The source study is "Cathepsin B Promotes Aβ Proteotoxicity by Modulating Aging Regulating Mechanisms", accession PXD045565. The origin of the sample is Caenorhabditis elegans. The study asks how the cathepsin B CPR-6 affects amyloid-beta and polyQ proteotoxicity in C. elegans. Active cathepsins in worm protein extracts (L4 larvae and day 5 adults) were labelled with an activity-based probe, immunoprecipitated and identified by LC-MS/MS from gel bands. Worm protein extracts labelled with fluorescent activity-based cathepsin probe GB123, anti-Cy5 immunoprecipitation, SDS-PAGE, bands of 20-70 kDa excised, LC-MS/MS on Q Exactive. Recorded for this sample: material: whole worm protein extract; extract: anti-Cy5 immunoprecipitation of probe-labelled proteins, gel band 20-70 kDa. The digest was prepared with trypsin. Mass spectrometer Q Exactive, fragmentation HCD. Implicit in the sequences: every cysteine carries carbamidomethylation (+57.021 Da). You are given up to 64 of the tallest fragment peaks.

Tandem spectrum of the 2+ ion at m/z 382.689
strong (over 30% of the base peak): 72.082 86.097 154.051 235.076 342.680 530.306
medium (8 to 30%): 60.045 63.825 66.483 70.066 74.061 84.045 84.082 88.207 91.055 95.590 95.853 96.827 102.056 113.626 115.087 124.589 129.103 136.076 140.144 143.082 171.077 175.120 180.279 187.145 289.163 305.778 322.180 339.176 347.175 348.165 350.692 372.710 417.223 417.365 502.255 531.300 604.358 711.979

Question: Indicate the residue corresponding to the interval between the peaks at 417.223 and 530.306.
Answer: The residue matching the gap of 113.083 is leucine or isoleucine (L/I), residue mass 113.084.

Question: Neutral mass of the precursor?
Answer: 763.363 Da; that is (m/z − 1.00728) times 2.

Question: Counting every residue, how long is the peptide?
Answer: 7 residues.

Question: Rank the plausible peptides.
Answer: SM(ox)IQGGR (0.99)

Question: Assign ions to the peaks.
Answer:
175.12 y1 +R
289.16 y3 +GG
417.22 y4 +Q
530.31 y5 +I
339.18 y6(2+) +M(ox)
235.08 b2 +SM(ox)
348.17 b3 +I
171.08 b2-64
60.05 a1
350.69 parent-64(2+)
84.05 Imm-Q-17
86.10 Imm-L/I

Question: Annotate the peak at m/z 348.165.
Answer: m/z 348.165 is identified as b3, representing the first 3 residues (SMI), charge 1+.